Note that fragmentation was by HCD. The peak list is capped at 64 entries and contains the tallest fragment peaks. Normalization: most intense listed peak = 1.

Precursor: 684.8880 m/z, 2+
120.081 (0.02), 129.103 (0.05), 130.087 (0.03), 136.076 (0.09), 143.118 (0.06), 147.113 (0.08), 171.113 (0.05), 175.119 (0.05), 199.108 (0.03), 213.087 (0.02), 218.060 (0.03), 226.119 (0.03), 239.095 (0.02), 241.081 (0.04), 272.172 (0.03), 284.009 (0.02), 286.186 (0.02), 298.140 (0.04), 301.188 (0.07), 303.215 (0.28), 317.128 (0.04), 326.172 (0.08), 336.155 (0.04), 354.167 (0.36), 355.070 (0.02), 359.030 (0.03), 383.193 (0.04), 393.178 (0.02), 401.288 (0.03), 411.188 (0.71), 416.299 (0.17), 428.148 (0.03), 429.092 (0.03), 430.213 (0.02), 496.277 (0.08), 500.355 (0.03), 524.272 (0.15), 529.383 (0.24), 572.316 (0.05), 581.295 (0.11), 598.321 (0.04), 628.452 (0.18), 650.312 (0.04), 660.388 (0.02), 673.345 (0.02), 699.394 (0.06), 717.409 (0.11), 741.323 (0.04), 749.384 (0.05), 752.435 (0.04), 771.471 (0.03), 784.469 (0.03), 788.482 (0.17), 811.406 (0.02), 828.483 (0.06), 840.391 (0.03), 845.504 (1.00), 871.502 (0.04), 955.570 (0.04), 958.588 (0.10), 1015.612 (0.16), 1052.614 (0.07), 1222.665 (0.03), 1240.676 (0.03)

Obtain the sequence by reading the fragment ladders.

Precursor (2+) at m/z 684.8880: neutral mass 1367.761 Da.

y series, C-terminal end first, starting from the mass of water plus a proton (19.018):
y1 147.113: +128.095 = K
y2 303.215: +156.102 = R
y3 416.299: +113.084 = L/I
y4 529.383: +113.084 = L/I
y5 628.452: +99.069 = V
y6 788.482: +160.030 = C(+57.02)
y7 845.504: +57.022 = G
y8 958.588: +113.084 = L/I
y9 1015.612: +57.024 = G
From the last y ion to the whole peptide (MH+): 353.16 = a stretch that the mass alone does not identify

The b series is read from the N-terminus and starts from a proton (1.007):
b? 241.081: +240.074 = a stretch that the mass alone does not identify
b? 354.167: +113.086 = L/I
b? 411.188: +57.021 = G
b? 524.272: +113.084 = L/I
b? 581.295: +57.023 = G
b? 741.323: +160.028 = C(+57.02)
b? 840.391: +99.068 = V
b? 1222.665: +382.274 = a stretch that the mass alone does not identify
Going from the last b ion to the whole peptide (MH+ minus water): 128.09 = K

So far the sequence reads (240.074 Da)LGLGC(+57.02)VLLRK, with masses in place of the unread parts. L stands for leucine or isoleucine, which have the same mass.

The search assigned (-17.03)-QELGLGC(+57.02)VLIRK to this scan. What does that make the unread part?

240.074 Da is (-17.03)-QE, whose residues add up to 240.075.
Whole peptide: calculated 1367.760 Da, measured 1367.761.

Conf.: 99%
Ions assigned:
* 147.113 = y1
* 303.215 = y2
* 416.299 = y3
* 529.383 = y4
* 628.452 = y5
* 788.482 = y6
* 845.504 = y7
* 958.588 = y8
* 1015.612 = y9
* 241.081 = b2
* 354.167 = b3
* 411.188 = b4
* 524.272 = b5
* 581.295 = b6
* 741.323 = b7
* 840.391 = b8
* 1222.665 = b11
* 129.103 = y1-H2O
* 130.087 = y1-NH3
* 286.186 = y2-NH3
* 828.483 = y7-NH3
* 336.155 = b3-H2O
* 393.178 = b4-H2O
* 213.087 = a2
* 326.172 = a3
* 383.193 = a4
* 496.277 = a5
* 143.118 = int LG-CO
* 171.113 = int LG
* 218.060 = int GC(+57.02)
* 317.128 = int GC(+57.02)V
* 430.213 = int LGC(+57.02)V